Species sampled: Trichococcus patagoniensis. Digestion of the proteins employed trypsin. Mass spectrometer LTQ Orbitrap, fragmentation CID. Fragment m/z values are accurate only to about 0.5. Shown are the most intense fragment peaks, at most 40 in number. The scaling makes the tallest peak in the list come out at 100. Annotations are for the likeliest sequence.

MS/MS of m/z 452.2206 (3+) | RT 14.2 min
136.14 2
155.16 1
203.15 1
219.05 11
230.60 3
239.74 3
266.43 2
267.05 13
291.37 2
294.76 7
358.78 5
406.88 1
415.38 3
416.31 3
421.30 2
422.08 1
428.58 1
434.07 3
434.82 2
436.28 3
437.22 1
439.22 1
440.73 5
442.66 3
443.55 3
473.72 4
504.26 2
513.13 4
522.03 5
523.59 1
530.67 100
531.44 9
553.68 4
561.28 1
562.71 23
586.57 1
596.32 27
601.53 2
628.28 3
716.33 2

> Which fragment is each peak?
267.05	a2
358.78	y6²⁺
473.72	y8²⁺
530.67	y9²⁺
596.32	y10²⁺

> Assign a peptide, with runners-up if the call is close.
YMNDDTQKLAR
P(correct): 0.99